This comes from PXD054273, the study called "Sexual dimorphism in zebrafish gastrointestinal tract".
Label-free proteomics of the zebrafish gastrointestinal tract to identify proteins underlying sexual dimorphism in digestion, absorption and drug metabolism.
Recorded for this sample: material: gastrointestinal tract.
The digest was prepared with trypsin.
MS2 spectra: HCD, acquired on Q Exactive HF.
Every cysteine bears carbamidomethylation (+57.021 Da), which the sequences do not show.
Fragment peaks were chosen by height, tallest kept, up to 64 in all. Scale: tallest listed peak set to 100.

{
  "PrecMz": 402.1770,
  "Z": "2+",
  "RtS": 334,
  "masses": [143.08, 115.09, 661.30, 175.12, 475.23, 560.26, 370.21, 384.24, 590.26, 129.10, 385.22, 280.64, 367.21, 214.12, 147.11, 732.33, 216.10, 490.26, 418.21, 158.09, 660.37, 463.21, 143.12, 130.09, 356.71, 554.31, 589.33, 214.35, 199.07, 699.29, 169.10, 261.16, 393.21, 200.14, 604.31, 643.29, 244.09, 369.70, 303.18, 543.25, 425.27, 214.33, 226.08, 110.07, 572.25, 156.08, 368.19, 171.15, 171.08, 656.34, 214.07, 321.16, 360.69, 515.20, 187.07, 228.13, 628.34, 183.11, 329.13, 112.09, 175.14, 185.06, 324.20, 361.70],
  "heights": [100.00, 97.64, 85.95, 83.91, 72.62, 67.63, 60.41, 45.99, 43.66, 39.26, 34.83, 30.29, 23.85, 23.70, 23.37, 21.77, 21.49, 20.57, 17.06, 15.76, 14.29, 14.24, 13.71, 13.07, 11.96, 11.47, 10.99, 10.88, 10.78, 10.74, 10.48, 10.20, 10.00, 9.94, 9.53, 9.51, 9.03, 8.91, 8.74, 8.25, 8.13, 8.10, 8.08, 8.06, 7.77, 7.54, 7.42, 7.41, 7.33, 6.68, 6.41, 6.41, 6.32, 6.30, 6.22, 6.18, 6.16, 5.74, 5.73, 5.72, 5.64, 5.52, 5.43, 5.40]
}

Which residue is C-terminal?
R, arginine.

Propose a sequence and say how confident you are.
#1 NEPCGAR: 85%
#2 something else: 15%

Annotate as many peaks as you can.
Imm-R-NH3 (112.09); y1-NH3 (158.09); y1 (175.12); a2 (216.10); b2-H2O (226.08); b2 (244.09); y5^2+ (280.64); y3 (303.18); y4 (463.21); y5 (560.26)

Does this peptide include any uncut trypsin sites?
Count: 0.